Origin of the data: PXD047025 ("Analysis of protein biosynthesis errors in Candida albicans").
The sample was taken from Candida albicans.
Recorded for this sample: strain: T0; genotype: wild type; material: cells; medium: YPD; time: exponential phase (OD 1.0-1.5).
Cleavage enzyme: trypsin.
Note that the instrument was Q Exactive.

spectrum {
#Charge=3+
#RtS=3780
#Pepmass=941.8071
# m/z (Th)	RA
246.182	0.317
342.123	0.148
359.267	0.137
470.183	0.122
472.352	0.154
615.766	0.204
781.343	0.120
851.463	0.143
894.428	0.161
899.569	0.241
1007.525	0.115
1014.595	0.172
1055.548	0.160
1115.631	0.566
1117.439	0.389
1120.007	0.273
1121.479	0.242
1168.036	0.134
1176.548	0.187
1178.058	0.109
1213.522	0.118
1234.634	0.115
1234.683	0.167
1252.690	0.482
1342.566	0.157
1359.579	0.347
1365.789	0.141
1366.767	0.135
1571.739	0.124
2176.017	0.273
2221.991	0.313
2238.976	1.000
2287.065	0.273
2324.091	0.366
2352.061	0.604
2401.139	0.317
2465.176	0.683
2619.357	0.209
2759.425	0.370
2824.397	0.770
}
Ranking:
  M(+15.99)GHQNNTGFNLEVLHTDGEAGILIVK 98%
Elemental formula: C122H195N35O40S
Theoretical neutral mass: 2822.4021 Da
Precursor mass error: -0.9 ppm
Matched intensity: 70%
Bonds covered: 15 of 25
Protein match: Large ribosomal subunit protein uL3m (CAALFM_CR00490WA, A0A1D8PRP6)
Location: 236-261
Protein's organism: Candida albicans
Neutral mass: 2822.399 Da
Peak labels: 246.182 -> y2, 342.123 -> b3, 359.267 -> y3, 470.183 -> b4, 472.352 -> y4, 615.766 -> b11^2, 899.569 -> y9, 1014.595 -> y10, 1115.631 -> y11, 1117.439 -> b10, 1120.007 -> b21^2, 1168.036 -> b22-NH3^2, 1176.548 -> b22^2, 1213.522 -> b11-NH3, 1234.683 -> y12-H2O, 1252.690 -> y12, 1342.566 -> b12-NH3, 1359.579 -> b12, 1365.789 -> y13, 1571.739 -> b14, 2221.991 -> b21-NH3, 2238.976 -> b21, 2324.091 -> a22, 2352.061 -> b22, 2465.176 -> b23, 2619.357 -> y24